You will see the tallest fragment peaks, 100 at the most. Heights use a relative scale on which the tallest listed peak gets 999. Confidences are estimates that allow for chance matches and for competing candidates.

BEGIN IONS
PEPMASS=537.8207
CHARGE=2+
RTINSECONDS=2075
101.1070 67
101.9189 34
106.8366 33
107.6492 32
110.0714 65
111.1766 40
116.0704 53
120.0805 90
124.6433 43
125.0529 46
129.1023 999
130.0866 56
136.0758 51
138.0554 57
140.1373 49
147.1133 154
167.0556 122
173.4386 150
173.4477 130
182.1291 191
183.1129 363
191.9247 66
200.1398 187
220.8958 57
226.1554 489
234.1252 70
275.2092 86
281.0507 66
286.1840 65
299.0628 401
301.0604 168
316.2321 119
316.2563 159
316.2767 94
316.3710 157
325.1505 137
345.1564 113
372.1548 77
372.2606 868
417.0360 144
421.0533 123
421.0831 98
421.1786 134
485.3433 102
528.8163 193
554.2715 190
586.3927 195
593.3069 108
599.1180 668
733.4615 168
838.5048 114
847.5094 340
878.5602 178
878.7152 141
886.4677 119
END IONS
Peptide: QVNFTLPKK [99%]
Mods: none | Formula: C50H83N13O13 | Theoretical neutral mass: 1073.6233 Da | Precursor error: +3.3 ppm | Explained intensity: 39% | Backbone bonds with an ion: 7 of 8 | From protein: Rab11 family-interacting protein 1 (RAB11FIP1, Q6WKZ4) | Residues: 288-296 | Precursor neutral mass: 1073.627 Da
Explained peaks:
immonium K 101.1070
immonium F 120.0805
y1-H2O 129.1023
y1-NH3 130.0866
y1 147.1133
a2 200.1398
y2 275.2092
b3-NH3 325.1505
y3 372.2606
y4 485.3433
precursor-H2O++ 528.8163
y5 586.3927
y6 733.4615
y7 847.5094

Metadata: The material is from Homo sapiens. These are peptides measured without any protease digest. The instrument in this experiment was Orbitrap Fusion.